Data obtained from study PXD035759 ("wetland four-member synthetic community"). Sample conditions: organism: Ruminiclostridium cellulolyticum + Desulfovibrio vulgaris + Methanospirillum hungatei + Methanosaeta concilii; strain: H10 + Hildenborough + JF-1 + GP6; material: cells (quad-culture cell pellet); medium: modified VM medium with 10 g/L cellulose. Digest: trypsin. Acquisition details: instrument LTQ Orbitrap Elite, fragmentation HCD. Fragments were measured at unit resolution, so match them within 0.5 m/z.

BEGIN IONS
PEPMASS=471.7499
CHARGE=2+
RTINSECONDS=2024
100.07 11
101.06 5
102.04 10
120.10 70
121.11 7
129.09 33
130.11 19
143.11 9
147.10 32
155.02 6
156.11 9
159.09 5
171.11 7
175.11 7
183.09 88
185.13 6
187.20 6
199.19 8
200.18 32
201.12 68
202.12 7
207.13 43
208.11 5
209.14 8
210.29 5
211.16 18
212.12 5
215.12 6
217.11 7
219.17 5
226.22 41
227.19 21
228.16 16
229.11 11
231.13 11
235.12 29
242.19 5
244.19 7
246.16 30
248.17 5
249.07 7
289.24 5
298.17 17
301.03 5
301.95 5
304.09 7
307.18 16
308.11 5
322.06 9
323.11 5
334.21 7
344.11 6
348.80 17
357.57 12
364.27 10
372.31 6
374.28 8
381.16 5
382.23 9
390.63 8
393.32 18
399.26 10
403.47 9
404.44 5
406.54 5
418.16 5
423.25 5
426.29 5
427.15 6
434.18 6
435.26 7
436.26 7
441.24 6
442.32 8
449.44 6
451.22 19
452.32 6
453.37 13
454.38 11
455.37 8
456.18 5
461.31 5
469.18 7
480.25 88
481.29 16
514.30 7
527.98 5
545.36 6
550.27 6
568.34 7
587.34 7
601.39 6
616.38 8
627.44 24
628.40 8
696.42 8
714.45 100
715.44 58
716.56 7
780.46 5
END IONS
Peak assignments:
147.10 y1
246.16 y2
393.32 y3
480.25 y4
627.44 y5
714.45 y6
229.11 b2
550.27 b5
129.09 y1-H2O
696.42 y6-H2O
211.16 b2-H2O
298.17 b3-H2O
102.04 a1
201.12 a2
120.10 imm F
481.29 y4+i
628.40 y5+i
715.44 y6+i
Assignment: EVSFSFVK
ID confidence: very strong
Matched intensity: 43% | Bonds covered: 6 of 7 | Neutral mass: 941.485 Da | Residues the ladder does not order: E1-V2